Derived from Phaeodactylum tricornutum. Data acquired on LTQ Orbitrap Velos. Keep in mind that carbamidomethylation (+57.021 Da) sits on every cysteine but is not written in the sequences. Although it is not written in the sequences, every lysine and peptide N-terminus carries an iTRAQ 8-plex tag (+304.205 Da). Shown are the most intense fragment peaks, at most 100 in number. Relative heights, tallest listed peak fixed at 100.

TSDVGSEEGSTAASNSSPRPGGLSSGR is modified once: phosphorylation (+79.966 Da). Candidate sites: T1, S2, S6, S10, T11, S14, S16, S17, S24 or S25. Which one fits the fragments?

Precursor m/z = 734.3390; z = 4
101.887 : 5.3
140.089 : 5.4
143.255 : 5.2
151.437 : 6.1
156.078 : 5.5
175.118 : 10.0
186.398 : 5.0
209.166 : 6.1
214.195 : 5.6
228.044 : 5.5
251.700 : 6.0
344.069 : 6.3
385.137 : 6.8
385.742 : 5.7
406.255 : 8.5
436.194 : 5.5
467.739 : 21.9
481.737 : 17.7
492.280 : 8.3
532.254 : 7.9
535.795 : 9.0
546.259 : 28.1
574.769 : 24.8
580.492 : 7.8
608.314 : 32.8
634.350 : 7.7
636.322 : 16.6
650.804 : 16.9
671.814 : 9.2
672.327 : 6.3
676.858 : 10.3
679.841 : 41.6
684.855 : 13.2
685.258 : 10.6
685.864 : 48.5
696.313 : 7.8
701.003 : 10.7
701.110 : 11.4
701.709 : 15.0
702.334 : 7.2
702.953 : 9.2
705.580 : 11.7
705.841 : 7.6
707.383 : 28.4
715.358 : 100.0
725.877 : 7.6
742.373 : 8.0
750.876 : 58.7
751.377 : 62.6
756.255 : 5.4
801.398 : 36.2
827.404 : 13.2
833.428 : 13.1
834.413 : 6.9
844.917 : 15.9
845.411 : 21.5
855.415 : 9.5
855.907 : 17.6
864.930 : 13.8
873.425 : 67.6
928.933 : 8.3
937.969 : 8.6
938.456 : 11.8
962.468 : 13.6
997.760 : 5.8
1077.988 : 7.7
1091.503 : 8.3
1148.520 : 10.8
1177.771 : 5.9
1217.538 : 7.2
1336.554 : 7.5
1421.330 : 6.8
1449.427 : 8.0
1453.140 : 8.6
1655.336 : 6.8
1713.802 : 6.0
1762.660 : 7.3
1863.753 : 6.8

The location is S6: TSDVGS[+79.9663]EEGSTAASNSSPRPGGLSSGR. The ions b3 at 608.314 and b4 at 707.383 fit S6 and not S2. The observation of y18++ at 844.917 and y19++ at 873.425 is consistent with S6 and inconsistent with S10. Evidence: b1 at 406.255, b3 at 608.314 and b4 at 707.383. Fits S6. Does not fit T1.

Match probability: 98%
Identified fragments: 175.118 = y1 | 406.255 = b1 | 608.314 = b3 | 636.322 = y13++ | 679.841 = y14++ | 707.383 = b4 | 715.358 = y15++ | 742.373 = y16-NH3++ | 750.876 = y16++ | 751.377 = y16++ iso1 | 801.398 = y17++ | 833.428 = b6-H3PO4 | 844.917 = y18++ | 845.411 = y18++ iso1 | 873.425 = y19++ | 928.933 = y20-H2O++ | 962.468 = b7-H3PO4 | 1091.503 = b8-H3PO4 | 1148.520 = b9-H3PO4